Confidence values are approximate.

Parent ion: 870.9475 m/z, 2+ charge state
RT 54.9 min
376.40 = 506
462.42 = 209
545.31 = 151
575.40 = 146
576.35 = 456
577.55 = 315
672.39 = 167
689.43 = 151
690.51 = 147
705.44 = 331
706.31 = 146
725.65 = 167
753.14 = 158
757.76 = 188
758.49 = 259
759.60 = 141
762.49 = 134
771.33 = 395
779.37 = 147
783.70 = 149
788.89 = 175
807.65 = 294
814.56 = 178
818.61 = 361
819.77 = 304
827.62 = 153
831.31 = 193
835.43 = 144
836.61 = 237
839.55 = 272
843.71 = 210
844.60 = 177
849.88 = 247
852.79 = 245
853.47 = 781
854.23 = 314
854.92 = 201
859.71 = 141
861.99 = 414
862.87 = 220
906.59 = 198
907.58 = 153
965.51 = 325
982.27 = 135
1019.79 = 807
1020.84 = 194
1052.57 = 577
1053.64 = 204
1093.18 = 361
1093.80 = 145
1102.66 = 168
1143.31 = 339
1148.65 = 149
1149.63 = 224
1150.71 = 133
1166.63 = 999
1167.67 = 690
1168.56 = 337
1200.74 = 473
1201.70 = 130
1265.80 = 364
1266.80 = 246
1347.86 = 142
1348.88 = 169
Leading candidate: ISFQVNSM[Oxidation]LESITQK
Conf.: near certain, 99%
Elemental formula: C75H125N19O26S | Calculated mass: 1739.8764 Da | Precursor error: +2.3 ppm | Cleavages seen: 9 of 14 | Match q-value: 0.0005 | Species: Drosophila melanogaster | Precursor neutral mass: 1739.880 Da
Peak identities: 376.40 (y3), 576.35 (y5), 705.44 (y6), 818.61 (y7), 965.51 (y8), 1052.57 (y9), 1166.63 (y10), 1265.80 (y11), 814.56 (y14²⁺), 575.40 (b5), 689.43 (b6), 1149.63 (y10-NH3), 672.39 (b6-NH3), 758.49 (b7-H2O), 1148.65 (y10-H2O or b10-NH3), 861.99 (precursor-H2O²⁺), 706.31 (y6 isotope), 759.60 (b7-H2O isotope), 1053.64 (y9 isotope), 1150.71 (y10-NH3 isotope), 1167.67 (y10 isotope), 1266.80 (y11 isotope)

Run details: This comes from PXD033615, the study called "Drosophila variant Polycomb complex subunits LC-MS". The sample was sourced from Drosophila melanogaster. Sample conditions: material: embryo nuclear extract; time: 12 to 24 h embryos; treatment: bait Ez and Jarid2 (split-tag); genotype: split-tag transgenic line; method: split-tag affinity purification. Digestion enzyme: trypsin. Fragmentation method: CID. Fragment tolerance: 0.5 m/z.